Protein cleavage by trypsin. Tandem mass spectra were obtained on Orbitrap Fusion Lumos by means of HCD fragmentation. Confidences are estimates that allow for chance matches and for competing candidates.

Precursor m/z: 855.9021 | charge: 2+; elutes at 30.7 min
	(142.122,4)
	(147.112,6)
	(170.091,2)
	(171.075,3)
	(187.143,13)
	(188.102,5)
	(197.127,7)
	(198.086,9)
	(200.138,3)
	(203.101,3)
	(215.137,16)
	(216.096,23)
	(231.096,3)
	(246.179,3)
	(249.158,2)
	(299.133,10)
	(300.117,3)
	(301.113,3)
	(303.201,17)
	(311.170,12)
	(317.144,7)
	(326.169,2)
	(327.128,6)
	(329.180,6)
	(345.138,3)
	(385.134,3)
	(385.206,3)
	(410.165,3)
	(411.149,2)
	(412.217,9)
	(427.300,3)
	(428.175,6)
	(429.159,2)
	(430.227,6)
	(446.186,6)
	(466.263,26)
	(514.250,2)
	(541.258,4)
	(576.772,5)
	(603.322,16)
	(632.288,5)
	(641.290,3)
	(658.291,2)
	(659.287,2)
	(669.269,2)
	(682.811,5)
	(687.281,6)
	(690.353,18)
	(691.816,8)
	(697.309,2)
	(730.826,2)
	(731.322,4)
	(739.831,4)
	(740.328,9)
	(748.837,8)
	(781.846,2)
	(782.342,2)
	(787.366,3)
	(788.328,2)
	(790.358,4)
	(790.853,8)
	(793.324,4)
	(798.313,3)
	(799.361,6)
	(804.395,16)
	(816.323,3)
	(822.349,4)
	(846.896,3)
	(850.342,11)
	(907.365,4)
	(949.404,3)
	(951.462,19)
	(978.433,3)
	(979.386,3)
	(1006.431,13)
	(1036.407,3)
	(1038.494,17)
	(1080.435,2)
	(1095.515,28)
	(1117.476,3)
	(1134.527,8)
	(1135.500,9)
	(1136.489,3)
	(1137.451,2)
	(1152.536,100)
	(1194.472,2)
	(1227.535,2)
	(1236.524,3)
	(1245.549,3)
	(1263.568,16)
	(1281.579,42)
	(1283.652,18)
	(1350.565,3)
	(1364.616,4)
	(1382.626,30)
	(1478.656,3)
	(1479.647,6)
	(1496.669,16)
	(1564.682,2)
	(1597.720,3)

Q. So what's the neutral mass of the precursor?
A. 1709.790 Da, where the mass equals 2 times (m/z − 1.00728).

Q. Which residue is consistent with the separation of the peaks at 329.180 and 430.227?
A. The gap comes to 101.047. The residue that fits is threonine (T), residue mass 101.048.

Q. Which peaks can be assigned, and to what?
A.
mz,ion
147.112,y1
246.179,y2
303.201,y3
466.263,y4
603.322,y5
690.353,y6
804.395,y7
951.462,y8
1038.494,y9
1095.515,y10
1152.536,y11
576.772,y11^2
1281.579,y12
641.290,y12^2
1382.626,y13
691.816,y13^2
1496.669,y14
748.837,y14^2
1597.720,y15
799.361,y15^2
215.137,b2
329.180,b3
430.227,b4
1245.549,b12
1564.682,b15
787.366,y7-17
1134.527,y11-18
1135.500,y11-17
1263.568,y12-18
632.288,y12-18^2
1364.616,y13-18
682.811,y13-18^2
1478.656,y14-18
1479.647,y14-17
739.831,y14-18^2
740.328,y14-17^2
790.358,y15-18^2
790.853,y15-17^2
197.127,b2-18
311.170,b3-18
412.217,b4-18
541.258,b5-18
1227.535,b12-18
187.143,a2
846.896,prec-18^2
188.102,internal TN-28
198.086,internal TN-18
203.101,internal TE-28
216.096,internal TN
231.096,internal TE
299.133,internal TNT-18
317.144,internal TNT
327.128,internal NTE-18
345.138,internal NTE
446.186,internal TNTE

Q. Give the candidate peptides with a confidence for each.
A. ITNTEGGSFNSHYGVK [99%]

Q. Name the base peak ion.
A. The ion observed at m/z 1152.536 is y11. It represents the last 11 residues (GGSFNSHYGVK), charge 1+.